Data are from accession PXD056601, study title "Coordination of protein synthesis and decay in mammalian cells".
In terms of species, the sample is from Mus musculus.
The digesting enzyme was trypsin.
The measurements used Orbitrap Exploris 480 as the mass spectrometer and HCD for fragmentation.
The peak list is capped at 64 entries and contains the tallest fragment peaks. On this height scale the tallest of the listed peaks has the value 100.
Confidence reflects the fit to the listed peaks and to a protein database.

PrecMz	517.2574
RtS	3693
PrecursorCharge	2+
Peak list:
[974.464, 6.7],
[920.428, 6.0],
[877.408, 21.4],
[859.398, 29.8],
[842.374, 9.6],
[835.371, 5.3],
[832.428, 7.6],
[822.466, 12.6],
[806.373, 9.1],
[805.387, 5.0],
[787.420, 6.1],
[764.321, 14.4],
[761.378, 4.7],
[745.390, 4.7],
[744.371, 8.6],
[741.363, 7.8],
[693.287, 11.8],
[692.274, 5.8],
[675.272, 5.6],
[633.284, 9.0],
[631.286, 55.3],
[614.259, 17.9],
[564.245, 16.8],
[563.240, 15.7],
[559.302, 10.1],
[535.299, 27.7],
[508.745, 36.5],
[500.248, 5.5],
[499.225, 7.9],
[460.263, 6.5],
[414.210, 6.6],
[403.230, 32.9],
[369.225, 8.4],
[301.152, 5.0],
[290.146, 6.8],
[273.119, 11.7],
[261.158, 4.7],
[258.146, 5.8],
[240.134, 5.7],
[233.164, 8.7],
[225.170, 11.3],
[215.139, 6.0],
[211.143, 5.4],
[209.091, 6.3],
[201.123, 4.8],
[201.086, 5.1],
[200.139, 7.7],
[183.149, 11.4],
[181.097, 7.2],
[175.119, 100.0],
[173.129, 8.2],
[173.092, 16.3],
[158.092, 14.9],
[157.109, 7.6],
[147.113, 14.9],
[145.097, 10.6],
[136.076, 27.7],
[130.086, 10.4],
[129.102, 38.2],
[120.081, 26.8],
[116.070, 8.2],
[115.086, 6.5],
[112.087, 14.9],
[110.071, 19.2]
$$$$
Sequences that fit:
1. RLMDDLDR (prob. 99%)
Modified residues: none
Chemical formula: C41H72N14O15S
Theoretical neutral mass: 1032.5022 Da
Share of listed intensity explained: 45%
Bond coverage: 6 of 7
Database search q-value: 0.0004
Termini: one end was not made by the enzyme
Residues whose order the peaks leave open: none
Fragment matches: 112.087 is imm. R-NH3, 157.109 is y1-H2O, 158.092 is y1-NH3, 175.119 is y1, 273.119 is y2-NH3, 290.146 is y2, 403.230 is y3, 500.248 is y4-H2O, 508.745 is prec-NH3 2+, 614.259 is b5-NH3, 631.286 is b5, 633.284 is y5, 744.371 is b6, 764.321 is y6, 842.374 is b7-NH3, 859.398 is b7, 877.408 is y7